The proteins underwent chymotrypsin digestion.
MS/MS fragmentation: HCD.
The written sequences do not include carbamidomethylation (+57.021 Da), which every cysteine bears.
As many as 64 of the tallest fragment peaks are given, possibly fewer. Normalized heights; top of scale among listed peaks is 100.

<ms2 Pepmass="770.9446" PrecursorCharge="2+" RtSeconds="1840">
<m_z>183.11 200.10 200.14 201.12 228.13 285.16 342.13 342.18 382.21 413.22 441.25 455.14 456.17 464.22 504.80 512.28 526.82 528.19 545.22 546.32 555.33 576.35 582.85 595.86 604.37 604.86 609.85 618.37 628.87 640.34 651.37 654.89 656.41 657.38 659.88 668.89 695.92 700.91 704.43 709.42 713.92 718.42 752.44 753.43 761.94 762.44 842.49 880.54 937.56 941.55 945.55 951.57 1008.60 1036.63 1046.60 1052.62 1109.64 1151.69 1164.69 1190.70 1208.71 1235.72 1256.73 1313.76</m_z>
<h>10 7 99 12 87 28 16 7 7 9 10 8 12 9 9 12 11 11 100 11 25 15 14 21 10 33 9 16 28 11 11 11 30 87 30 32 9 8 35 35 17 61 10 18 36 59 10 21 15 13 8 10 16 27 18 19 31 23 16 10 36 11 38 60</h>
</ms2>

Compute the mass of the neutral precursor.
Taking the proton mass 1.00728 off the m/z and then multiplying by 2 gives 1539.875 Da.

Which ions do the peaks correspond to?
y9 at 945.55; y10 at 1046.60; y12 at 1256.73; y12 2+ at 628.87; y13 at 1313.76; y13 2+ at 657.38; y14 2+ at 713.92; b2 at 228.13; b3 at 285.16; b4 at 382.21; b7 at 752.44; b8 at 880.54; b9 at 937.56; b10 at 1036.63; b11 at 1164.69; b11 2+ at 582.85; b12 at 1235.72; b12 2+ at 618.37; b13 2+ at 668.89; b14 2+ at 718.42; b12-NH3 2+ at 609.85; b13-H2O 2+ at 659.88; b14-H2O 2+ at 709.42; a2 at 200.14; prec-H2O 2+ at 761.94; prec-NH3 2+ at 762.44; int. TV-H2O at 183.11; int. QA at 200.10; int. TV at 201.12

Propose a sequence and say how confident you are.
1. NLGPITRKGVQATVS [confident, 99%]

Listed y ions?
y9, y10, y12, y13 and y14.

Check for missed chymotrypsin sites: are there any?
1; cleavage was missed after L2.